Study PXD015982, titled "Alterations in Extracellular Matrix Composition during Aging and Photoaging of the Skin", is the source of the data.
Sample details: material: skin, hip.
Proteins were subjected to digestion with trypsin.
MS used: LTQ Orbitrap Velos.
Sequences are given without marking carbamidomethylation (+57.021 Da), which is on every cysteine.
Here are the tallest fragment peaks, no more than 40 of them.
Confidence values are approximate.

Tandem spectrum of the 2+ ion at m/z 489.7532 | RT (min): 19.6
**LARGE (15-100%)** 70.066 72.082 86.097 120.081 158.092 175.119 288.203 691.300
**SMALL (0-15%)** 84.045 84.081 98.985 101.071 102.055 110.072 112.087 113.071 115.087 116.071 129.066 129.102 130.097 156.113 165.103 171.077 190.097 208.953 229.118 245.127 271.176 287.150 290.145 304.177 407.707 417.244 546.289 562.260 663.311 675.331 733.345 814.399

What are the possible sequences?
FREEELR, probability 99%

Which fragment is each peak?
* 84.05 = imm. E-H2O
* 86.10 = imm. L/I
* 102.06 = imm. E
* 112.09 = imm. R-NH3
* 120.08 = imm. F
* 158.09 = y1-NH3
* 175.12 = y1
* 271.18 = y2-NH3
* 287.15 = b2-NH3
* 288.20 = y2
* 304.18 = b2
* 407.71 = y6-NH3^2
* 417.24 = y3
* 546.29 = y4
* 562.26 = b4
* 663.31 = a5
* 675.33 = y5
* 691.30 = b5
* 814.40 = y6-NH3